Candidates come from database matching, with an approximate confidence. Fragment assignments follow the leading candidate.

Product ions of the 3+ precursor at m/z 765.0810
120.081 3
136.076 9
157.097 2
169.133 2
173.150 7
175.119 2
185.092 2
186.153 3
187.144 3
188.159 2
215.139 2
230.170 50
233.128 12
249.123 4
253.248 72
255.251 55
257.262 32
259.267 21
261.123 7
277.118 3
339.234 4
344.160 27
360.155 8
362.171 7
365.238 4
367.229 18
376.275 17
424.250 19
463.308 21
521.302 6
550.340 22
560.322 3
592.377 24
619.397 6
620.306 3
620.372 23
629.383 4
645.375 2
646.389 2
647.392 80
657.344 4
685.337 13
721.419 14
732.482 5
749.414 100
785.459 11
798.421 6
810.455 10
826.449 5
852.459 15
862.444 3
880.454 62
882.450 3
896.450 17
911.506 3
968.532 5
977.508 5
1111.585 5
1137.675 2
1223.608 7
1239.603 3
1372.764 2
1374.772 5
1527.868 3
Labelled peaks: 376.275 (y1+ +K[+229.1629]) | 463.308 (y2+ +S) | 550.340 (y3+ +S) | 647.392 (y4+ +P) | 810.455 (y5+ +Y) | 1137.675 (y8+ +TLL) | 367.229 (b1+ +[+229.1629]-H) | 424.250 (b2+ +G) | 521.302 (b3+ +P) | 620.372 (b4+ +V) | 749.414 (b5+ +E) | 896.450 (b6+ +M[+15.9949]) | 629.383 (y4-H2O+) | 1239.603 (b9-H2O+) | 620.306 (b9-H2O++) | 339.234 (a1+) | 592.377 (a4+) | 721.419 (a5+) | 344.160 (int. PYT-H2O) | 362.171 (int. PYT) | 136.076 (imm(Y)) | 230.170 (whole tag)
Best candidate: [+229.1629]-HGPVEM[+15.9949]PYTLLYPSSK[+229.1629] [0.98]
Elemental formula: C100[13C]8H167N21[15N]2O29S
Error: -0.8 ppm
Backbone bonds with an ion: 12 of 15
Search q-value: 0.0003
Measured neutral mass: 2292.221 Da
Residues the ladder does not order: P7-Y8, T9-L11
Probably co-isolated: [+229.1629]-YYEILGVSK[+229.1629] (2+), giving 619.397 (y4+) | 685.337 (b3+) | 732.482 (y5+) | 798.421 (b4+) | 911.506 (b5+) | 968.532 (b6+)

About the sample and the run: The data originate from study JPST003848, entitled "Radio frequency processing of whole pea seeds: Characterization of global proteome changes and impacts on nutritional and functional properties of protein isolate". The biological material was derived from Lathyrus oleraceus subsp. oleraceus. Experimental condition: material: seed protein isolate. Digest: trypsin. The mass spectrometer was Q Exactive.